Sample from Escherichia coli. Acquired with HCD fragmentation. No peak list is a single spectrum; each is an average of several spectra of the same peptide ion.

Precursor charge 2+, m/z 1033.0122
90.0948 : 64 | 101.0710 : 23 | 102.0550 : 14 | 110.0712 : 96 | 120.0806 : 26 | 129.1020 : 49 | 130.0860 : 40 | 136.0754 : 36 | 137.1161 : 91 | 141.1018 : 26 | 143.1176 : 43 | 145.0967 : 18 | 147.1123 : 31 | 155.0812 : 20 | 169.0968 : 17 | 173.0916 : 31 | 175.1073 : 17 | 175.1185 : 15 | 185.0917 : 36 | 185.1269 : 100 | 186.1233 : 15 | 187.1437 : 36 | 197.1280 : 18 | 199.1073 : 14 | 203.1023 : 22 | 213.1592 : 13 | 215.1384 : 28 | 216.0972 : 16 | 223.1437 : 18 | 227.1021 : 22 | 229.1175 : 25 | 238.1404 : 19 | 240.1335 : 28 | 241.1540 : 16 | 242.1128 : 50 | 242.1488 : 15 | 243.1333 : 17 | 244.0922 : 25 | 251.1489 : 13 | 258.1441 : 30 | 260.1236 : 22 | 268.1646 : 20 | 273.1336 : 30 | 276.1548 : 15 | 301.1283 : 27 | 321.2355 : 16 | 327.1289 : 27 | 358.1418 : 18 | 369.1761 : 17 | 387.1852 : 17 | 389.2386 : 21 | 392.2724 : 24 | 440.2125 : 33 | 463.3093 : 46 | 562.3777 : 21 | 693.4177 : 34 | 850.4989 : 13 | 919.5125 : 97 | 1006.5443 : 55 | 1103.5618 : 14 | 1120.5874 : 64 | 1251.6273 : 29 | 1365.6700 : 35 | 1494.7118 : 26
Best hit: ATIDGLENMNSPEMVAAK[Label:13C(6)15N(2)]R[Label:13C(6)15N(4)]
Assignment confidence: 99%
PTMs: a heavy SILAC label on K18 and a heavy SILAC label on R19
Share of listed intensity explained: 38%
Protein: Small ribosomal subunit protein uS5 (rpsE, P0A7W1)
Position in protein: 139-157
Taxon: Escherichia coli
Annotation:
90.0948 : 64 unknown | 101.0710 : 23 unknown | 102.0550 : 14 E immonium | 110.0712 : 96 unknown | 120.0806 : 26 unknown | 129.1020 : 49 unknown | 130.0860 : 40 unknown | 136.0754 : 36 unknown | 137.1161 : 91 unknown | 141.1018 : 26 unknown | 143.1176 : 43 unknown | 145.0967 : 18 a(2)+ | 147.1123 : 31 unknown | 155.0812 : 20 b(2)-H2O+ | 169.0968 : 17 unknown | 173.0916 : 31 b(2)+ | 175.1073 : 17 unknown | 175.1185 : 15 unknown | 185.0917 : 36 unknown | 185.1269 : 100 y(1)+ | 186.1233 : 15 unknown | 187.1437 : 36 unknown | 197.1280 : 18 unknown | 199.1073 : 14 unknown | 203.1023 : 22 unknown | 213.1592 : 13 unknown | 215.1384 : 28 unknown | 216.0972 : 16 unknown | 223.1437 : 18 unknown | 227.1021 : 22 unknown | 229.1175 : 25 unknown | 238.1404 : 19 unknown | 240.1335 : 28 unknown | 241.1540 : 16 unknown | 242.1128 : 50 unknown | 242.1488 : 15 internal-VAA | 243.1333 : 17 unknown | 244.0922 : 25 unknown | 251.1489 : 13 unknown | 258.1441 : 30 unknown | 260.1236 : 22 unknown | 268.1646 : 20 b(3)-H2O+ | 273.1336 : 30 unknown | 276.1548 : 15 unknown | 301.1283 : 27 unknown | 321.2355 : 16 y(2)+ | 327.1289 : 27 unknown | 358.1418 : 18 internal-PEM | 369.1761 : 17 unknown | 387.1852 : 17 internal-TIDG | 389.2386 : 21 unknown | 392.2724 : 24 y(3)+ | 440.2125 : 33 b(5)-H2O+ | 463.3093 : 46 y(4)+ | 562.3777 : 21 y(5)+ | 693.4177 : 34 y(6)+ | 850.4989 : 13 unknown | 919.5125 : 97 y(8)+ | 1006.5443 : 55 y(9)+ | 1103.5618 : 14 y(10)-NH3+ | 1120.5874 : 64 y(10)+ | 1251.6273 : 29 y(11)+ | 1365.6700 : 35 y(12)+ | 1494.7118 : 26 y(13)+